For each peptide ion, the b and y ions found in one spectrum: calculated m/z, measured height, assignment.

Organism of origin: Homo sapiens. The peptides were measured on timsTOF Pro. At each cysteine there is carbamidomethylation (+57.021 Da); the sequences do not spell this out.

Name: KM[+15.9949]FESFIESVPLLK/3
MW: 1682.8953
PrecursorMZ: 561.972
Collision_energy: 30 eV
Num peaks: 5
470.334 711 y4
656.434 918 y6
785.477 999 y7
899.433 693 b7
1115.508 288 b9

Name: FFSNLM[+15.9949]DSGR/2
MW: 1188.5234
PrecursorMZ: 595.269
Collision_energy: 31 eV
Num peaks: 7
319.172 815 y3
382.176 384 b3
434.199 684 y4
581.235 476 y5
808.362 999 y7
895.394 653 y8
1042.462 161 y9

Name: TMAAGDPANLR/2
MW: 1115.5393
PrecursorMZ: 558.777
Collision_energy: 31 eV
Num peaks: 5
570.336 407 y5
685.363 184 y6
742.384 592 y7
813.421 416 y8
884.458 999 y9

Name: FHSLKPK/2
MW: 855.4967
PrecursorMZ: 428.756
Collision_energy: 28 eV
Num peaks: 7
244.166 999 y2
285.135 634 b2
372.167 502 b3
485.345 297 y4
572.377 782 y5
613.346 371 b5
709.436 502 y6

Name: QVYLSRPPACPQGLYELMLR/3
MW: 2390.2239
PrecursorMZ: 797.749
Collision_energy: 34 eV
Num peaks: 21
391.198 435 b3
504.282 404 b4
532.328 640 y4
586.798 953 b10(2+)
591.314 633 b5
610.329 999 y10(2+)
661.370 991 y5
690.344 739 y11(2+)
747.415 923 b6
822.915 625 y14(2+)
824.433 808 y6
930.459 374 b16(2+)
937.518 602 y7
944.482 999 y16(2+)
987.001 442 b17(2+)
994.539 229 y8
1001.024 739 y17(2+)
1082.556 648 y18(2+)
1109.063 739 b19(2+)
1132.090 366 y19(2+)
1219.650 694 y10

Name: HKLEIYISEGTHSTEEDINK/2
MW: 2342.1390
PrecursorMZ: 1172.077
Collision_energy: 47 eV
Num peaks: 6
508.288 318 b4
621.372 999 b5
747.352 534 y6
897.519 550 b7
1173.538 589 y10
1230.560 534 y11

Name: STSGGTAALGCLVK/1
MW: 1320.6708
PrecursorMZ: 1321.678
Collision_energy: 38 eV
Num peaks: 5
576.317 821 y5
803.389 500 b10
932.523 999 y9
989.545 643 y10
1076.504 669 b12

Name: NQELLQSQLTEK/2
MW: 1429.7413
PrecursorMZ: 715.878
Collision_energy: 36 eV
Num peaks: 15
243.109 282 b2
276.155 172 y2
372.151 483 b3
377.203 284 y3
485.235 361 b4
490.287 679 y4
598.320 213 b5
618.346 227 y5
705.378 999 y6
726.378 404 b6
833.436 789 y7
946.520 786 y8
1054.553 93 b9
1059.604 418 y9
1188.647 385 y10

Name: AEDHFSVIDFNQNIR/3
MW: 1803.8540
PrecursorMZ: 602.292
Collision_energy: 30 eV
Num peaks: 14
288.203 407 y2
402.246 434 y3
453.173 244 b4
530.305 389 y4
600.241 325 b5
644.347 922 y5
687.273 999 b6
786.342 692 b7
791.416 800 y6
899.426 380 b8
906.443 570 y7
1014.453 371 b9
1019.527 199 y8
1275.564 348 b11